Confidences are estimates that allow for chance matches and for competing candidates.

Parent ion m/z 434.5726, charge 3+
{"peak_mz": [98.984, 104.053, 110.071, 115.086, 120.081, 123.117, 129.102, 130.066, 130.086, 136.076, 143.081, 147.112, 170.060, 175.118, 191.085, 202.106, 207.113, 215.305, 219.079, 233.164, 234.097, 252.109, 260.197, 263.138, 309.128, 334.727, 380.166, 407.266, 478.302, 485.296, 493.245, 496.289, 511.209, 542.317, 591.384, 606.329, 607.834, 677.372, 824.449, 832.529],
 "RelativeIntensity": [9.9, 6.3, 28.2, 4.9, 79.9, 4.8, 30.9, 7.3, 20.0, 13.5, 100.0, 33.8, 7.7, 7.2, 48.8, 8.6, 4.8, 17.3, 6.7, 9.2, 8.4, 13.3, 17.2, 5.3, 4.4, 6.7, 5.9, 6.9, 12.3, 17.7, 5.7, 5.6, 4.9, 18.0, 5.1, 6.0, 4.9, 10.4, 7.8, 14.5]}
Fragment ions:
mz,ion
147.112,y1 +K
260.197,y2 +L
407.266,y3 +F
478.302,y4 +A
591.384,y5 +I
832.529,y8 +GAL
485.296,y9^2 +H
542.317,y11^2 +GG
607.834,y12^2 +M
219.079,b2 +SM
129.102,y1-18
130.086,y1-17
191.085,a2
252.109,int. GGH
309.128,int. GGHG
104.053,imm. M
110.071,imm. H
120.081,imm. F
Candidates, best first:
- SMGGHGALIAFLK [firm]
Modified residues: none | Bond coverage: 9 of 12 | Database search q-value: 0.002 | Observed mass: 1300.696 Da | Peptide ends: one end was not made by the enzyme | Order not shown by the fragments: G6-L8

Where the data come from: Protease for the digest: trypsin. MS instrument: Q Exactive HF-X | fragmentation: HCD.